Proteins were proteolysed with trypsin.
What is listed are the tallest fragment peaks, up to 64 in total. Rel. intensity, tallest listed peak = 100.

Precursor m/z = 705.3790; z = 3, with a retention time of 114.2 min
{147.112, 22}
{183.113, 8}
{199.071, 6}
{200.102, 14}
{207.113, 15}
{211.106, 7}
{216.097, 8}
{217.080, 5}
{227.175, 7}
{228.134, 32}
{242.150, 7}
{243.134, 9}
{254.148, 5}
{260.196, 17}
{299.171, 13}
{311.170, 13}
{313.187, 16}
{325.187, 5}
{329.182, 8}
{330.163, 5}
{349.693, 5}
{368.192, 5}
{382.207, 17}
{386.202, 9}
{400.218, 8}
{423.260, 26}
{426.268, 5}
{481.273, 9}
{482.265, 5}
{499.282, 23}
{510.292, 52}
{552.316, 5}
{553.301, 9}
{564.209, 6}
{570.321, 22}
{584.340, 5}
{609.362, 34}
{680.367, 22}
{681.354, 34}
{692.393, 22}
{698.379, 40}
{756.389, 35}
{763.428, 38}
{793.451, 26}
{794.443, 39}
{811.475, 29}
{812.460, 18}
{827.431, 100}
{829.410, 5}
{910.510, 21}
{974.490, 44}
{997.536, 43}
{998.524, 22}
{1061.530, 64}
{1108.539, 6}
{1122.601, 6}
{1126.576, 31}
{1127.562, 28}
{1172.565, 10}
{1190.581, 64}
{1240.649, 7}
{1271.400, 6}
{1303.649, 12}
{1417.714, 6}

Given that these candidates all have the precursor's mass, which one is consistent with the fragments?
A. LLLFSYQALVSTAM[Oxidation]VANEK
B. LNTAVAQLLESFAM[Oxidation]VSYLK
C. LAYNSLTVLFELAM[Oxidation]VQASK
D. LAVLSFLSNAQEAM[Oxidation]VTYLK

Chosen: B (LNTAVAQLLESFAM[Oxidation]VSYLK).

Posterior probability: 99%
Fragment matches: 827.43 -> y7+; 1190.58 -> y10+; 1061.53 -> y9+; 510.29 -> y4+; 974.49 -> y8+; 997.54 -> y9-CH4SO+; 698.38 -> b7+; 794.44 -> b8-NH3+; 763.43 -> y7-CH4SO+; 756.39 -> y6+; 609.36 -> y5+; 681.35 -> b7-NH3+; 228.13 -> b2+; 1126.58 -> y10-CH4SO+; 811.48 -> b8+; 793.45 -> b8-H2O+; 423.26 -> y3+; 499.28 -> b5+; 570.32 -> b6+; 692.39 -> y6-CH4SO+; 147.11 -> y1+; 680.37 -> b7-H2O+; 260.20 -> y2+; 382.21 -> b4-H2O+; 313.19 -> internal AQL; 200.10 -> internal AQ; 311.17 -> b3-H2O+; 299.17 -> internal VAQ; 1303.65 -> y11+; 1172.57 -> y10-H2O+; 481.27 -> b5-H2O+; 386.20 -> internal NTAV; 553.30 -> b6-NH3+; 243.13 -> internal LE; 216.10 -> internal NT; 400.22 -> b4+; 329.18 -> b3+; 211.11 -> b2-NH3+; 227.18 -> internal LL; 242.15 -> internal QL; 199.07 -> internal ES-H2O; 1122.60 -> b11-H2O+; 552.32 -> b6-H2O+; 426.27 -> internal AQLL; 330.16 -> internal LES; 482.27 -> b5-NH3+; 217.08 -> internal ES